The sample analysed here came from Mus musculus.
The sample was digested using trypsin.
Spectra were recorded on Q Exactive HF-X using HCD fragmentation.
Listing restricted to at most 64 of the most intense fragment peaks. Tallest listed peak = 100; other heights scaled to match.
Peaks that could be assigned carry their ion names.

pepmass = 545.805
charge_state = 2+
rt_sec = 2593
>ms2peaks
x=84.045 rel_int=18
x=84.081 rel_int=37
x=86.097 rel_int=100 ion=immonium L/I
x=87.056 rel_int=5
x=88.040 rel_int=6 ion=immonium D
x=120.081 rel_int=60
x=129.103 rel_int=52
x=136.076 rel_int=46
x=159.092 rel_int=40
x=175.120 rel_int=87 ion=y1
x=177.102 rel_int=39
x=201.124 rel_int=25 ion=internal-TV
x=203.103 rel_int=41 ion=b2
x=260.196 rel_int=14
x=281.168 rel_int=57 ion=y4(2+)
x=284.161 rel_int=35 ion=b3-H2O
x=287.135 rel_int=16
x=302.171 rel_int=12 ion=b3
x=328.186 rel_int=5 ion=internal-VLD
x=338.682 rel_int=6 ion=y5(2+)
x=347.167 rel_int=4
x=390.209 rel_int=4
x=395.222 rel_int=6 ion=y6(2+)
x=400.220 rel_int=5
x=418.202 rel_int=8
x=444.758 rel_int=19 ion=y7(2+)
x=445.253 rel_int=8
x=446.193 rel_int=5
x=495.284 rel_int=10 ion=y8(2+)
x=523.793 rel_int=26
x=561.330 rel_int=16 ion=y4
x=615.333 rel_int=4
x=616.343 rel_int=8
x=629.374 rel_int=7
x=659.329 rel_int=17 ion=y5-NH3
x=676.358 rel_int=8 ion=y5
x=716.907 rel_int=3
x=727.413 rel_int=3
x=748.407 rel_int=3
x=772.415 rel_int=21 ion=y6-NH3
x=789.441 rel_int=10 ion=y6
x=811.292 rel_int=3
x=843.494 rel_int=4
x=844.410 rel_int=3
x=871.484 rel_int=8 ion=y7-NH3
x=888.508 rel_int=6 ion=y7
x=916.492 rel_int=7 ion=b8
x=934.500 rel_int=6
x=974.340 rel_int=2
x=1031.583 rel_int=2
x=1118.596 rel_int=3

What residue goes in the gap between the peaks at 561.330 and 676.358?
The gap is 115.028, which matches aspartate (D), residue mass 115.027.

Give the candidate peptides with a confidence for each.
TTVLDVMRR, 0.99

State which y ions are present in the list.
y1, y4, y5, y6, y7 and y8.